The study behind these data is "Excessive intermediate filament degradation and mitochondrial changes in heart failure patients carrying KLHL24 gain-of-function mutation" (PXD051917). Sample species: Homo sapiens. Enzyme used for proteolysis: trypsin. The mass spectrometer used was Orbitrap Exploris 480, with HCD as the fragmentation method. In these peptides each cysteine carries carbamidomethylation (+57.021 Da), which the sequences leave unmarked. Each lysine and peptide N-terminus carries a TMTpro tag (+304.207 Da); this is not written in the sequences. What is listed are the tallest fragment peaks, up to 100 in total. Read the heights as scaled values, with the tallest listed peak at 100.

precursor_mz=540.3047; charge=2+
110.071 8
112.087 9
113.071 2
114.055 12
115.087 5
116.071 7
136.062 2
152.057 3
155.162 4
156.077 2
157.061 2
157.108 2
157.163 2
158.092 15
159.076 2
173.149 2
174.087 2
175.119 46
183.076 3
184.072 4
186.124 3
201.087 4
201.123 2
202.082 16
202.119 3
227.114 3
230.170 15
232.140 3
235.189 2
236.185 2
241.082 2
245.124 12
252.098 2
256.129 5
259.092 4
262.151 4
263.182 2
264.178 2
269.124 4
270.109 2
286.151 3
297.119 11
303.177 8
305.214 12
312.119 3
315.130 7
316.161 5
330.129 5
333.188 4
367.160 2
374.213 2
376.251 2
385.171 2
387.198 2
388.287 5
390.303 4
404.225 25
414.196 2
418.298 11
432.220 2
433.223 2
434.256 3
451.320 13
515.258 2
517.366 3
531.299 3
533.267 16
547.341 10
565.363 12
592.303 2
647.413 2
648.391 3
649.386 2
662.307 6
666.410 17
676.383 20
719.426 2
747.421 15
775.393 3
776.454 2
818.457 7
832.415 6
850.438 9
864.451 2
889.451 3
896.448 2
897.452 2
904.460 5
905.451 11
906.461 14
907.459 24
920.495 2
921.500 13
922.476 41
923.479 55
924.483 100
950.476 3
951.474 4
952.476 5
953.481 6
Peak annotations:
112.087  imm(R-17)
157.108  y1-18
158.092  y1-17
175.119  y1
245.124  y2-17
262.151  y2
305.214  tag ion
312.119  int(EEA-18)
316.161  y3-17
330.129  int(EEA)
333.188  y3
387.198  y4-17
390.303  a1
404.225  y4
418.298  b1
515.258  y5-18
531.299  parent-18^2+
533.267  y5
547.341  b2
648.391  a3
662.307  y6
676.383  b3
719.426  a4
747.421  b4
818.457  b5
What it could be:
- IEEAASR 0.55
- LEEAASR 0.40
Precursor neutral mass: 1078.595 Da